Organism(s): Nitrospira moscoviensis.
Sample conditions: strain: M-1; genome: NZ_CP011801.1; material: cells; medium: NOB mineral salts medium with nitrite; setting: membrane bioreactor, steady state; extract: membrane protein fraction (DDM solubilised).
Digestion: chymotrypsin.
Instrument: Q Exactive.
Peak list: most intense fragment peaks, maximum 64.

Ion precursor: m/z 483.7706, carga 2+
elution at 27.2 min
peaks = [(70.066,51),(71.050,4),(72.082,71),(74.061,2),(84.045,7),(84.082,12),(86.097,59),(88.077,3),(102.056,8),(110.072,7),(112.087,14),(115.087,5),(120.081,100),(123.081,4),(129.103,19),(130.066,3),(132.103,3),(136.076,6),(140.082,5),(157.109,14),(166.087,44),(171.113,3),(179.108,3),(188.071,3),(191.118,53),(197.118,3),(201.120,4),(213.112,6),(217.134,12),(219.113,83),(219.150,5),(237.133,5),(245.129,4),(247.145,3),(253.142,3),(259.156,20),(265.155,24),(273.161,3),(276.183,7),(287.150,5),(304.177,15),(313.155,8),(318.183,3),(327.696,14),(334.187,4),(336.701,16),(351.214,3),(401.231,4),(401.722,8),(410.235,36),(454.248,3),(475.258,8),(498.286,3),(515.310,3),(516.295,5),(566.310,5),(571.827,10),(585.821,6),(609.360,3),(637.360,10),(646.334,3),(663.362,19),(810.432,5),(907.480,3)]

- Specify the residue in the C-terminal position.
  That is phenylalanine (F).

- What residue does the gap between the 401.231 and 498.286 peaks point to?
  Here the gap is 97.055, a match for proline (P) with its residue mass of 97.053.

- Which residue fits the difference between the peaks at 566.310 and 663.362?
  The match is proline (P): gap 97.052, residue mass 97.053.

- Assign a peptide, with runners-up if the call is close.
  RFPPRFF 0.99

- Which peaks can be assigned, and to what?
  70.066 -> Imm-P, 112.087 -> Imm-R-NH3, 120.081 -> Imm-F, 166.087 -> y1, 276.183 -> a2, 287.150 -> b2-NH3, 304.177 -> b2, 313.155 -> y2, 327.696 -> b5^2, 351.214 -> internal-PPR, 401.231 -> b3, 475.258 -> precursor-NH3^2, 498.286 -> b4, 566.310 -> y4, 637.360 -> b5-NH3, 646.334 -> y5-NH3, 663.362 -> y5, 810.432 -> y6